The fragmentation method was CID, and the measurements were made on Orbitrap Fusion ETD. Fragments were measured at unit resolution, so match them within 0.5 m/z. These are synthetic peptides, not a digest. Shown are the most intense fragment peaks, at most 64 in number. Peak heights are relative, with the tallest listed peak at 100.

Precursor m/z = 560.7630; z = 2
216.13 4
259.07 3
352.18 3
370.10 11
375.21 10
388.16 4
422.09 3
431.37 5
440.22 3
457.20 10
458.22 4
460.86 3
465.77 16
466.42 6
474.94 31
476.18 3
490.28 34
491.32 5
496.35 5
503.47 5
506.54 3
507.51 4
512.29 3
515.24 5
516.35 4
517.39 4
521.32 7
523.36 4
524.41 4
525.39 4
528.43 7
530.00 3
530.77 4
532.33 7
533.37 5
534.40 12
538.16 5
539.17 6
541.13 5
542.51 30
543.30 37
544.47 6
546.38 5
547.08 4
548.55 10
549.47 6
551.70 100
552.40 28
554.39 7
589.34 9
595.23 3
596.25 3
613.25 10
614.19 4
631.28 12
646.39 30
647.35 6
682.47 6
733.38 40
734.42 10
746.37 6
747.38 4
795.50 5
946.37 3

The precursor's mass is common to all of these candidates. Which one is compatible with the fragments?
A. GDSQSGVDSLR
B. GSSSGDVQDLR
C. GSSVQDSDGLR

A
b and y ions that find a matching peak: 12 for A, 3 for B and 3 for C.

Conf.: 99%
Marked peaks:
| m/z | ion |
|---|---|
| 370.10 | b4-H2O |
| 375.21 | y3 |
| 388.16 | b4 |
| 457.20 | b5-H2O |
| 465.77 | y9-H2O^2+ |
| 474.94 | y9^2+ |
| 490.28 | y4 |
| 491.32 | y4 isotope |
| 515.24 | b6-NH3 |
| 551.70 | prec-H2O^2+ |
| 589.34 | y5 |
| 613.25 | b7-H2O |
| 631.28 | b7 |
| 646.39 | y6 |
| 647.35 | y6 isotope |
| 733.38 | y7 |
| 734.42 | y7 isotope |
| 746.37 | b8 |
| 747.38 | b8 isotope |
| 946.37 | b10 |